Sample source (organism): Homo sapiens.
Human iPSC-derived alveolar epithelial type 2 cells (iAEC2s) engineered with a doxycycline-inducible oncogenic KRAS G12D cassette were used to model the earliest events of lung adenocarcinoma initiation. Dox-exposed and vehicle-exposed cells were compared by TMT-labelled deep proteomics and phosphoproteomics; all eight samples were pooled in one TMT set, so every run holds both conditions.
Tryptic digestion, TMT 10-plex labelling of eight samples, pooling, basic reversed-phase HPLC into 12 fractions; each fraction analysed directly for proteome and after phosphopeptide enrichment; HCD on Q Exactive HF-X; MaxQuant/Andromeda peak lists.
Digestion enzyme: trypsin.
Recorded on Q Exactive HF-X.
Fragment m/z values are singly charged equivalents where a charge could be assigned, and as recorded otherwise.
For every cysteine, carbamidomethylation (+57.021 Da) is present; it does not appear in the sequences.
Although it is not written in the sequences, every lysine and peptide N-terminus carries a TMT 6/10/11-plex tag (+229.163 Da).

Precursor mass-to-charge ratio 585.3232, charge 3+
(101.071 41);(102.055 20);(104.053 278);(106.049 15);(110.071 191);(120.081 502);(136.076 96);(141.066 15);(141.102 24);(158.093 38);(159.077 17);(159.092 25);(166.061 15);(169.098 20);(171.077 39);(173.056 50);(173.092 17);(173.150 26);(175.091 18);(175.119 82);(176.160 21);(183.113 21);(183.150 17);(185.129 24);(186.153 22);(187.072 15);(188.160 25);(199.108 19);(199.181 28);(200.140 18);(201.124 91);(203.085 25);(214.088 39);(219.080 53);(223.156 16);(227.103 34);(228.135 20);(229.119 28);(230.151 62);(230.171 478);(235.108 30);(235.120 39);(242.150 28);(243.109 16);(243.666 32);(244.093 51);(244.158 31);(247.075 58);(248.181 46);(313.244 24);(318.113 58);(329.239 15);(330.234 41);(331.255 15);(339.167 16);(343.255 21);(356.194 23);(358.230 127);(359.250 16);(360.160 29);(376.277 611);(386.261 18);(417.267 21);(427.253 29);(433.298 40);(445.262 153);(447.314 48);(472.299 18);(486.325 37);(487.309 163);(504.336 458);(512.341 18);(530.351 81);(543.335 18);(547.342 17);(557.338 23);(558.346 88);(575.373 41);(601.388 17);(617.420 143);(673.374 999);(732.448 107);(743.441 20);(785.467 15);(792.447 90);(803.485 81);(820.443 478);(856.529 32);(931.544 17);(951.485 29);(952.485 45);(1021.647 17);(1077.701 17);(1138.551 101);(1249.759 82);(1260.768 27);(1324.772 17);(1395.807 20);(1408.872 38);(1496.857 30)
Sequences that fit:
#1 QSIDFMADLQK (confidence 99%)
Chemical formula: C72[13C]8H130N16[15N]2O23S
Calculated monoisotopic mass: 1752.9486 Da
Mass error: -0.5 ppm
Intensity explained: 71%
Cleavages seen: 10 of 10
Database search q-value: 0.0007
Species: Homo sapiens
Measured neutral mass: 1752.948 Da
Peak labels: 376.277 = y1; 504.336 = y2; 617.420 = y3; 732.448 = y4; 803.485 = y5; 358.230 = b1; 445.262 = b2; 558.346 = b3; 673.374 = b4; 820.443 = b5; 951.485 = b6; 359.250 = y1-NH3; 486.325 = y2-H2O; 487.309 = y2-NH3; 244.158 = y2-NH3^2; 785.467 = y5-H2O; 427.253 = b2-H2O; 330.234 = a1; 417.267 = a2; 530.351 = a3; 792.447 = a5; 159.077 = internal AD-CO; 175.091 = internal MA-CO; 183.113 = internal SI-H2O; 187.072 = internal AD; 201.124 = internal SI; 203.085 = internal MA; 229.119 = internal ID; 242.150 = internal LQ; 318.113 = internal MAD; 101.071 = immonium Q; 104.053 = immonium M; 120.081 = immonium F; 230.171 = cleaved tag